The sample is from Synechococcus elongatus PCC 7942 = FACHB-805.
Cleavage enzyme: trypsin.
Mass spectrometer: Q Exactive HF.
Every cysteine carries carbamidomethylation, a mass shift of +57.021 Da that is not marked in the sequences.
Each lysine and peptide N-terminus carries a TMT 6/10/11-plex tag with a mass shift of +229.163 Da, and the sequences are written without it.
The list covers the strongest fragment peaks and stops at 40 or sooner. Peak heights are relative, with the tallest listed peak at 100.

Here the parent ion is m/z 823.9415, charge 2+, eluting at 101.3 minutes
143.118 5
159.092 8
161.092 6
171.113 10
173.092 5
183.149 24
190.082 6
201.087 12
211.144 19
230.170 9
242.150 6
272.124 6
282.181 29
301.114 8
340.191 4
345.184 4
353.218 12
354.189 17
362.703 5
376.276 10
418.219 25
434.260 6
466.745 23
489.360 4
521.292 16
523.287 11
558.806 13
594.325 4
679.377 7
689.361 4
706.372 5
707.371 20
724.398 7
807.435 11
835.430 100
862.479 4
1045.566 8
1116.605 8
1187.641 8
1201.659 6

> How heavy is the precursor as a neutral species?
From (m/z − 1.00728) × 2 we get 1645.868 Da.

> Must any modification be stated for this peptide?
No.

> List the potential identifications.
1. GFSWQPLAAVAEAA (prob. 0.99)

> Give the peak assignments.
{"161.092": "y2", "434.260": "b2", "521.292": "b3", "707.371": "b4", "835.430": "b5", "1045.566": "b7", "1116.605": "b8", "1187.641": "b9", "272.124": "y3-H2O", "689.361": "b4-H2O", "679.377": "a4", "807.435": "a5", "242.150": "int(AAV)", "282.181": "int(PLA)", "353.218": "int(PLAA)", "159.092": "W immonium", "230.170": "intact tag"}

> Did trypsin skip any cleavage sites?
No site was missed.

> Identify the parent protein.
NAD(P)H-quinone oxidoreductase subunit N (ndhN, Q31L05), residues 145 to 158.

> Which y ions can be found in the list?
y2.